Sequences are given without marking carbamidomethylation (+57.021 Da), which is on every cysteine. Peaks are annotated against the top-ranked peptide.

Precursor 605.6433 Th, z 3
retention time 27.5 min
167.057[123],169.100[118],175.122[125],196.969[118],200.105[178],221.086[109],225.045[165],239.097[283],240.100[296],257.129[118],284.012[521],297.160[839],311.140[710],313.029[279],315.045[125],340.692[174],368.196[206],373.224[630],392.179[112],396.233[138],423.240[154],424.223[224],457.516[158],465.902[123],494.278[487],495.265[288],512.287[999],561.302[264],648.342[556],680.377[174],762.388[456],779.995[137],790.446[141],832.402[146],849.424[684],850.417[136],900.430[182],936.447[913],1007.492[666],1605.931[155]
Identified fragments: 175.12 (y1 +R) | 373.22 (y3 +PT) | 561.30 (y5 +ST) | 648.34 (y6 +S) | 762.39 (y7 +N) | 849.42 (y8 +S) | 936.45 (y9 +S) | 1007.49 (y10 +A) | 257.13 (b2 +QQ) | 512.29 (b5 +ALA) | 680.38 (b7 +PA) | 832.40 (y8-NH3) | 240.10 (b2-NH3) | 311.14 (b3-NH3) | 423.24 (b4-H2O) | 424.22 (b4-NH3) | 494.28 (b5-H2O) | 495.27 (b5-NH3) | 790.45 (b8-H2O) | 169.10 (AP internal) | 200.11 (QA internal) | 297.16 (PAQ internal) | 368.20 (APAQ internal)
Interpretation: QQALAPAQASSNSSTPTR
ID confidence: 99%
Modified residues: none | Formula: C73H123N25O29 | Calculated mass: 1813.8919 Da | Precursor mass error: +8.9 ppm | Explained intensity: 76% | Taxon: Homo sapiens | Neutral mass: 1813.908 Da

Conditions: The sample is from Homo sapiens. Ions fragmented via HCD.